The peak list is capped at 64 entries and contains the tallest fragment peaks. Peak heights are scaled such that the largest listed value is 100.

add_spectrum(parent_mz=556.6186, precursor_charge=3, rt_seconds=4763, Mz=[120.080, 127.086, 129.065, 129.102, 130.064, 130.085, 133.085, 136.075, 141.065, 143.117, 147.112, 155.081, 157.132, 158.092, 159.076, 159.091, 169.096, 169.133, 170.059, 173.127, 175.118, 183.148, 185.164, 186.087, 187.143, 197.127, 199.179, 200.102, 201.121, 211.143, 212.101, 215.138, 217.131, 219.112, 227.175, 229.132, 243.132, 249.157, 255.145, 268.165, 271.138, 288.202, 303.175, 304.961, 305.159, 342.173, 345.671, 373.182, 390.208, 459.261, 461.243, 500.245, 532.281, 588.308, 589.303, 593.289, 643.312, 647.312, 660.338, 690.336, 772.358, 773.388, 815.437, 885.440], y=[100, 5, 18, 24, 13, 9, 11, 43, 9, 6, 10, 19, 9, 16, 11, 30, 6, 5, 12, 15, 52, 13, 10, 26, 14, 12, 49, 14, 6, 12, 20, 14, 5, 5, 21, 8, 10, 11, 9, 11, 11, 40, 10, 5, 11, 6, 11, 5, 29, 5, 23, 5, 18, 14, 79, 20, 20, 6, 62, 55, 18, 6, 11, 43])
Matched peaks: y(1) = 175.118 | y(3) = 303.175 | y(4) = 390.208 | y(5) = 461.243 | y(6) = 532.281 | y(7) = 589.303 | y(8) = 660.338 | b(2) = 159.076 | b(6) = 500.245 | b(7) = 647.312 | y(1)-NH3 = 158.092 | y(2)-NH3 = 229.132 | y(4)-NH3 = 373.182 | y(8)-NH3 = 643.312 | b(2)-H2O = 141.065 | b(3)-H2O = 212.101 | internal AGA = 200.102 | internal AAQ = 271.138 | internal AAQA = 342.173 | imm F = 120.080
Rank 1: ASAAQAFFTIAGAASGAR
Reliability: very high, 99%
Lower-ranked matches: none
Monoisotopic mass: 1666.8427 Da; Backbone bonds with an ion: 10 of 17; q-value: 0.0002; Precursor neutral mass: 1666.834 Da

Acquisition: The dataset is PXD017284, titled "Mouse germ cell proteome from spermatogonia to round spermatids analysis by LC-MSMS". The material is from Mus musculus. Sample details: material: male germ cells; fraction: fraction 5. enzyme=trypsin. The peptide ions were fragmented by HCD; the mass spectrometer was Q Exactive HF.